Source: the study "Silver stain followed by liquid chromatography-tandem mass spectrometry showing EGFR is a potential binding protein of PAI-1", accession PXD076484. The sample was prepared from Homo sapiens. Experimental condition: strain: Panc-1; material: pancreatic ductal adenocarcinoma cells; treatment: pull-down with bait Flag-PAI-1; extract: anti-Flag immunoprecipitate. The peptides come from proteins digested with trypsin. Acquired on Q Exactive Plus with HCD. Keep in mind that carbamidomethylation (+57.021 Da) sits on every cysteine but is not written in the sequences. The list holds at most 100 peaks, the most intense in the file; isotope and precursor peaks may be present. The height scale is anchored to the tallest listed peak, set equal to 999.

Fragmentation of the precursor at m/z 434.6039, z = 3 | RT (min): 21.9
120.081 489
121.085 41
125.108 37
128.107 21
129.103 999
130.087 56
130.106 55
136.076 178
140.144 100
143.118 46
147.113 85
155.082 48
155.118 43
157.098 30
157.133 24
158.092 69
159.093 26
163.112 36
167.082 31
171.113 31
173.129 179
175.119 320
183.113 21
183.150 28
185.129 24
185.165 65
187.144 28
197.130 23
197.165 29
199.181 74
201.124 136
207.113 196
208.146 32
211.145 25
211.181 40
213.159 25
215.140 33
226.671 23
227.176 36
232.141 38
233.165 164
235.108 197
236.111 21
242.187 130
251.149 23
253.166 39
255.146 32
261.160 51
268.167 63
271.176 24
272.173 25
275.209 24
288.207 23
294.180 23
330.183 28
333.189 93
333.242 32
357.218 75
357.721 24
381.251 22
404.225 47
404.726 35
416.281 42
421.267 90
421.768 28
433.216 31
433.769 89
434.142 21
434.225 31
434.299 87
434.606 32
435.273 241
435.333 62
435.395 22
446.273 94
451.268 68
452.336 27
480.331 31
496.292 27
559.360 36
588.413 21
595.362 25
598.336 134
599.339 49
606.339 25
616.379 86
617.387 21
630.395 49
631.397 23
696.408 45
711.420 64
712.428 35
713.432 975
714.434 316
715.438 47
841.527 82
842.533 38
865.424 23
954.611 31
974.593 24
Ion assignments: 120.081 [immonium F], 121.085 [immonium F 13C], 143.118 [int. GI-CO], 155.082 [int. PG], 158.092 [y1-NH3], 171.113 [int. GI], 173.129 [a2], 175.119 [y1], 183.113 [b2-H2O], 187.144 [int. LT-CO], 197.130 [int. LT-H2O], 199.181 [int. IL-CO], 201.124 [b2], 207.113 [int. SF-CO], 215.140 [int. LT], 227.176 [int. IL], 232.141 [y2], 233.165 [int. FL-CO], 235.108 [int. SF], 236.111 [int. SF 13C], 242.187 [int. LK], 261.160 [int. FL], 268.167 [int. PGI], 271.176 [y5-H2O^2+], 330.183 [b3-H2O], 333.189 [y3], 357.218 [y7^2+], 357.721 [y7^2+ 13C], 381.251 [int. PGIL], 421.267 [y8^2+], 421.768 [y8^2+ 13C], 434.606 [precursor^3+], 446.273 [y4], 559.360 [y5], 616.379 [y6], 617.387 [y6 13C], 696.408 [y7-NH3], 713.432 [y7], 714.434 [y7 13C], 715.438 [y7 13C2], 841.527 [y8], 842.533 [y8 13C], 954.611 [y9]
Peptide: LSFLKPGILTGR, 99%
Modified residues: none
Elemental formula: C61H104N16O15
Calculated mass: 1300.7867 Da
Bonds covered: 10 of 11
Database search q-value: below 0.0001
Precursor neutral mass: 1300.790 Da